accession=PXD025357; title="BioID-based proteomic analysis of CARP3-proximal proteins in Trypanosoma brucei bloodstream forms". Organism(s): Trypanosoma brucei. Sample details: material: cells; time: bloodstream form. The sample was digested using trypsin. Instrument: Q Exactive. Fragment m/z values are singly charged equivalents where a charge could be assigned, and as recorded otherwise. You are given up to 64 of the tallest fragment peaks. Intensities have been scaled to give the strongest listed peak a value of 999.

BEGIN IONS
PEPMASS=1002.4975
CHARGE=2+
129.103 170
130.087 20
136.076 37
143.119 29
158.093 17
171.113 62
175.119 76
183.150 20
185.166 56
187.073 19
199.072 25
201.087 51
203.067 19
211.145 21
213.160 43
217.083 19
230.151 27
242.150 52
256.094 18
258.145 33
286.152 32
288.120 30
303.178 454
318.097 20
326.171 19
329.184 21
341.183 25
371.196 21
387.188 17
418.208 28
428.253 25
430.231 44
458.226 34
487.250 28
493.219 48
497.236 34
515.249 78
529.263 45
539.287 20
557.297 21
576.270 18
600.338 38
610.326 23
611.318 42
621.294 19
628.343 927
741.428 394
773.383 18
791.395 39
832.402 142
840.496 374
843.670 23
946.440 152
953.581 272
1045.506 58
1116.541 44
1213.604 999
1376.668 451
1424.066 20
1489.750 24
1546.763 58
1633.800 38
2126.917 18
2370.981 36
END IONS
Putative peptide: AVAESGIYPAVNPLEC[+57.0215]ASR - almost certain, 99%
Modified residues: carbamidomethylation on C16; Formula: C86H138N24O29S; Theoretical neutral mass: 2002.9782 Da; Precursor mass error: +1.1 ppm; Explained intensity: 46%; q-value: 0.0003; Source protein: ATP synthase subunit beta, mitochondrial (Tb427.03.1380, Q9GPE9); Organism: Trypanosoma brucei
Peak labels:
mz,ion
175.119,y1
493.219,y4
832.402,y7
946.440,y8
1045.506,y9
1116.541,y10
1213.604,y11
1376.668,y12
1489.750,y13
1546.763,y14
1633.800,y15
171.113,b2
242.150,b3
371.196,b4
458.226,b5
515.249,b6
791.395,b8
158.093,y1-NH3
497.236,b6-H2O
610.326,b7-H2O
773.383,b8-H2O
143.119,a2
430.231,a5
487.250,a6
183.150,int PL-CO
199.072,int ES-H2O
201.087,int AE
211.145,int PL
217.083,int ES
258.145,int SGI
288.120,int AES
387.188,int VAES
136.076,immonium Y